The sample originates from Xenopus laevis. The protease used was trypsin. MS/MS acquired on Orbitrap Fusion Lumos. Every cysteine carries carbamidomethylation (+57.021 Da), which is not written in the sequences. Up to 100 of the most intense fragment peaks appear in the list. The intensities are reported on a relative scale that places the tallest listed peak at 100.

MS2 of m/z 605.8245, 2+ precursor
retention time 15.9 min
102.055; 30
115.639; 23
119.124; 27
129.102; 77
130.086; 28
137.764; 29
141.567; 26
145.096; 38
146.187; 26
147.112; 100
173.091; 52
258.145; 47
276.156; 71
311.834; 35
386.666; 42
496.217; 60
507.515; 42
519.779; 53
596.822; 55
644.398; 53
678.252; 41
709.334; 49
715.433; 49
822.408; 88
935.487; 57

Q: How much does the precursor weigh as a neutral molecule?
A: 1209.634 Da = 2 × (m/z − 1.00728).

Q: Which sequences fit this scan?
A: ATADHAAALLEK
Confidence: secure, 99%

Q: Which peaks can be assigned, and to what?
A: 102.055 [imm. E] | 129.102 [y1-H2O] | 130.086 [y1-NH3] | 145.096 [a2] | 147.112 [y1] | 173.091 [b2] | 258.145 [y2-H2O] | 276.156 [y2] | 496.217 [b5] | 519.779 [y10 2+] | 596.822 [p-H2O 2+] | 644.398 [y6] | 709.334 [b8] | 715.433 [y7] | 822.408 [b9] | 935.487 [b10]

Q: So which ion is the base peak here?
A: The m/z 147.112 peak is y1, meaning the last residue (K), charge 1+.

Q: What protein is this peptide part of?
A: Origin recognition complex subunit 1 (orc1.L, P70049), residues 618 to 629 (other genes whose proteins hold it: 2).

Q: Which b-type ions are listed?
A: b2, b5, b8, b9 and b10.

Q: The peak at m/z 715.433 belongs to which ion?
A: At m/z 715.433: y7, corresponding to the last 7 residues (AAALLEK), charge 1+.